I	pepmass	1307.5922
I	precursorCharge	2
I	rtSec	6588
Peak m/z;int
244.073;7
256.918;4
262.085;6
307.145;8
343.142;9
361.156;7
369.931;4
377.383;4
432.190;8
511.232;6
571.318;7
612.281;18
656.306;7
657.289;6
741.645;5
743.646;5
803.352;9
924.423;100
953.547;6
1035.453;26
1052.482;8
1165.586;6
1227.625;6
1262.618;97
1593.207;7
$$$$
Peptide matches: {"C(+57.02)TVAELESEEGFPIQPSQTGFC(+57.02)K": "firm"}
Modified residues: carbamidomethylation on C1 and carbamidomethylation on C22; Precursor error: -1.1 ppm; Cleavages seen: 10 of 22; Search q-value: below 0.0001; Protein: ARRB (MEDL_37092, A0A8S3SSM3); Location: 263-285; Organism: Mytilus edulis; Neutral mass: 2613.170 Da
Labelled peaks: 307.145 -> y2, 511.232 -> y4, 612.281 -> y5, 924.423 -> y8, 1052.482 -> y9, 1262.618 -> y11, 262.085 -> b2, 361.156 -> b3, 432.190 -> b4, 803.352 -> b7, 1035.453 -> y9-NH3, 244.073 -> b2-H2O, 343.142 -> b3-H2O, 656.306 -> b6-H2O

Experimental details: Organism(s): Mytilus edulis. Recorded for this sample: material: digestive gland mitochondria; extract: phosphoprotein enrichment; treatment: normoxic control. The protease here was trypsin. Mass spectrometer used: Q Exactive.